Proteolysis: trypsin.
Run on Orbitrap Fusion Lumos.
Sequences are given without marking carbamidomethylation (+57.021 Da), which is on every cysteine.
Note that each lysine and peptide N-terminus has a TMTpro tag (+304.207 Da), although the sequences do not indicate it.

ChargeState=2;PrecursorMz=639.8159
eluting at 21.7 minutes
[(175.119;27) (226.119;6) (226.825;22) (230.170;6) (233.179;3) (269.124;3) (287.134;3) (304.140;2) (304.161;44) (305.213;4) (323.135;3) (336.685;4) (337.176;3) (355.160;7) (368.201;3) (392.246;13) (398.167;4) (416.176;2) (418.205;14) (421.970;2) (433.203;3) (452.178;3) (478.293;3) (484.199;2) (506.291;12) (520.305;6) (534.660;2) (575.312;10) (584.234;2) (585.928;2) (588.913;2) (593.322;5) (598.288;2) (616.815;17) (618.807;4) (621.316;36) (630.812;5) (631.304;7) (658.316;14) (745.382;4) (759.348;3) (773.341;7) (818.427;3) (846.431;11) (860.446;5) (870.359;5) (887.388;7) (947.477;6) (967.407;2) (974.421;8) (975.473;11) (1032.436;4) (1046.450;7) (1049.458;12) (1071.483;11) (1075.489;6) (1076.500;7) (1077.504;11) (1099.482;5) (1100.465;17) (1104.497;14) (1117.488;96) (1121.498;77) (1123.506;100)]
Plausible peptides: {"SNS[+27.9949]PQEER": "90%"}
Modified residues: formylation on S3 | Calculated mass: 1277.6172 Da | Precursor mass error: -0.0 ppm | Intensity explained: 31% | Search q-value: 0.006
Labelled peaks:
[(175.119;27) [y1+] (226.119;6) [unassigned] (226.825;22) [unassigned] (230.170;6) [unassigned] (233.179;3) [unassigned] (269.124;3) [unassigned] (287.134;3) [y2-NH3+] (304.140;2) [unassigned] (304.161;44) [y2+] (305.213;4) [cleaved tag] (323.135;3) [unassigned] (336.685;4) [unassigned] (337.176;3) [unassigned] (355.160;7) [internal-PQE] (368.201;3) [unassigned] (392.246;13) [b1+] (398.167;4) [unassigned] (416.176;2) [y3-NH3+] (418.205;14) [unassigned] (421.970;2) [unassigned] (433.203;3) [y3+] (452.178;3) [unassigned] (478.293;3) [a2+] (484.199;2) [unassigned] (506.291;12) [b2+] (520.305;6) [unassigned] (534.660;2) [unassigned] (575.312;10) [unassigned] (584.234;2) [unassigned] (585.928;2) [unassigned] (588.913;2) [unassigned] (593.322;5) [a3+] (598.288;2) [unassigned] (616.815;17) [unassigned] (618.807;4) [unassigned] (621.316;36) [b3+] (630.812;5) [p-H2O++] (631.304;7) [p-NH3++] (658.316;14) [y5+] (745.382;4) [unassigned] (759.348;3) [unassigned] (773.341;7) [y6+] (818.427;3) [a5+] (846.431;11) [b5+] (860.446;5) [unassigned] (870.359;5) [y7-NH3+] (887.388;7) [y7+] (947.477;6) [a6+] (967.407;2) [unassigned] (974.421;8) [unassigned] (975.473;11) [b6+] (1032.436;4) [unassigned] (1046.450;7) [unassigned] (1049.458;12) [unassigned] (1071.483;11) [unassigned] (1075.489;6) [unassigned] (1076.500;7) [unassigned] (1077.504;11) [unassigned] (1099.482;5) [unassigned] (1100.465;17) [unassigned] (1104.497;14) [unassigned] (1117.488;96) [unassigned] (1121.498;77) [unassigned] (1123.506;100) [unassigned]]